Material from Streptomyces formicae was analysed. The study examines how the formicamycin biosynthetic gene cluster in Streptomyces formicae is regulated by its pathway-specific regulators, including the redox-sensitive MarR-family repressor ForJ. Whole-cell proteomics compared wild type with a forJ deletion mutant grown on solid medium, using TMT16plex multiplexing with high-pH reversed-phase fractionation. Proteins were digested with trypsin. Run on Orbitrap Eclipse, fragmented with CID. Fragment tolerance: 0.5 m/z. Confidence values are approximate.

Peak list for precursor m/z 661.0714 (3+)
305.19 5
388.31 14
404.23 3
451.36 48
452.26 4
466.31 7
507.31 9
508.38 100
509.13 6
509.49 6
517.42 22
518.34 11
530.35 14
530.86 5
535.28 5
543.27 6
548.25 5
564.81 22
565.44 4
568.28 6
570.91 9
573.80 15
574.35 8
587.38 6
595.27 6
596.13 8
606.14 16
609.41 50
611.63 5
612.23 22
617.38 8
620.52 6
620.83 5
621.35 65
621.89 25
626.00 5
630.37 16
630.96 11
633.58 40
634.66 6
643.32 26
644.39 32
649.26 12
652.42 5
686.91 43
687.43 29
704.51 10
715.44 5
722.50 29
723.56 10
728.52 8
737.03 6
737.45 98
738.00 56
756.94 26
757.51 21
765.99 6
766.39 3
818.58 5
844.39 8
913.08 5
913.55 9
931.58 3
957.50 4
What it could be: {"[TMTpro]-VIPGM[Oxidation]IQSILTGK[TMTpro]": "99%"}
PTMs: a TMTpro tag on the N-terminus, oxidation on M5 and a TMTpro tag on K13 | Formula: C77[13C]14H159N17[15N]4O24S | Calculated mass: 1980.1939 Da | Intensity explained: 54% | Bonds covered: 8 of 12 | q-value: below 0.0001 | Source protein: Sugar ABC transporter, sugar-binding protein (KY5_1999c, A0A291Q6B2) | Protein positions: 399-411 | Neutral mass: 1980.192 Da
Peak assignments: y1 at 451.36, y2 at 508.38, y3 at 609.41, y3(2+) at 305.19, y4 at 722.50, b1 at 404.23, b2 at 517.42, b6 at 931.58, b6(2+) at 466.31, b7(2+) at 530.35, b9(2+) at 630.37, b10(2+) at 686.91, b11(2+) at 737.45, b12(2+) at 765.99, y4-H2O at 704.51, b6-H2O at 913.55, b8-H2O(2+) at 564.81, b9-H2O(2+) at 621.35, b12-H2O(2+) at 756.94, y1 isotope at 452.26, y4 isotope at 723.56